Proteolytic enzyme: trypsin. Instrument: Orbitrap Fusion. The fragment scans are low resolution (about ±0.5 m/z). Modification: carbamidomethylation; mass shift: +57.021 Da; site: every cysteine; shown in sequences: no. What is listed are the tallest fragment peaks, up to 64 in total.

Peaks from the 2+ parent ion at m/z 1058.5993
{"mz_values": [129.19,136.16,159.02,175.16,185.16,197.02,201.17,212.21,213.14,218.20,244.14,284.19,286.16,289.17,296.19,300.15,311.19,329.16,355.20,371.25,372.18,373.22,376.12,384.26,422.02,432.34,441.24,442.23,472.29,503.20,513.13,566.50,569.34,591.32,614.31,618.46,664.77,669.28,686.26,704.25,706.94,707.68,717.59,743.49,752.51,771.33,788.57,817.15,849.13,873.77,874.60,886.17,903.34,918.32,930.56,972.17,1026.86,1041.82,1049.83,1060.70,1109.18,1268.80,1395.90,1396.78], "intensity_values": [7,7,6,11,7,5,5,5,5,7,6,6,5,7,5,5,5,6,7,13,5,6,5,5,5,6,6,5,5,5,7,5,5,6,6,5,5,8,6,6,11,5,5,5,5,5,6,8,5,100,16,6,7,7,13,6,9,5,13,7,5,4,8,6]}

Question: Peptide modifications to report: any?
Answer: No modification to report.

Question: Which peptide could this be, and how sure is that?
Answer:
- IAADIGYPVLVRPSYVLGGR (0.99)

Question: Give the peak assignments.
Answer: 175.16 (y1), 289.17 (y3), 706.94 (y13++), 788.57 (y14++), 817.15 (y15++), 873.77 (y16++), 185.16 (b2), 371.25 (b4), 704.25 (b7), 1268.80 (b12), 384.26 (y4-H2O), 1395.90 (y13-NH3), 686.26 (b7-H2O), 1049.83 (precursor-H2O++), 136.16 (imm Y), 1396.78 (y13-NH3 M+1)